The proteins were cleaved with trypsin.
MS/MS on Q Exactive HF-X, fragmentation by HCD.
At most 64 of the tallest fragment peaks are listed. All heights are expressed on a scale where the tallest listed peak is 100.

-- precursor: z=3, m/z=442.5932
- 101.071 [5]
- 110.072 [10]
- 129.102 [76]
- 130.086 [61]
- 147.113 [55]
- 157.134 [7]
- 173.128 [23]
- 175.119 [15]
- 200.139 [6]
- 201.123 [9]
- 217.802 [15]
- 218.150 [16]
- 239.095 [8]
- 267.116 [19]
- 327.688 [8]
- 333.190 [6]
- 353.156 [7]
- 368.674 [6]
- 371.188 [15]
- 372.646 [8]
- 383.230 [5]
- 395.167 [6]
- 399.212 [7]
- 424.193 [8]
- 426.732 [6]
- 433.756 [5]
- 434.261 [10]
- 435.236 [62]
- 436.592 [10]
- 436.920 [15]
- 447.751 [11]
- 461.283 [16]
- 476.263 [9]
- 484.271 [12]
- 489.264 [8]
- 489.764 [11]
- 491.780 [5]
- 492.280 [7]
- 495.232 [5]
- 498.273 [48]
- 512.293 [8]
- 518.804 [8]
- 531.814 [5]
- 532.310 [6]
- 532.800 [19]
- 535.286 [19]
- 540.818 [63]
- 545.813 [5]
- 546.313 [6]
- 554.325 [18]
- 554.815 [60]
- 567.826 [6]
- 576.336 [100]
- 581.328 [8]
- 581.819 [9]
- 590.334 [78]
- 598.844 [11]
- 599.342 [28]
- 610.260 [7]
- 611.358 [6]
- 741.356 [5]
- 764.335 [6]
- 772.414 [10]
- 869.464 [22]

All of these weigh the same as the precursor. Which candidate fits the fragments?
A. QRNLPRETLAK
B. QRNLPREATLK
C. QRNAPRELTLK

A, peptide QRNLPRETLAK. Series b and y, matched ions: 9 for A, 6 for B and 4 for C.

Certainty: confident, 99%
Peak annotations:
590.334	b10++
129.102	y1-H2O
130.086	y1-NH3
554.815	b9++
147.113	y1
498.273	b8++
218.150	y2
436.920	parent-NH3+++
489.764	b8-NH3++
447.751	b7++
436.592	parent-H2O+++
581.819	b10-NH3++
201.123	y2-NH3
512.293	b4
489.264	b8-H2O++
581.328	b10-H2O++
399.212	b3
546.313	b9-H2O++ isotope
200.139	y2-H2O
383.230	b6++
101.071	a1
545.813	b9-H2O++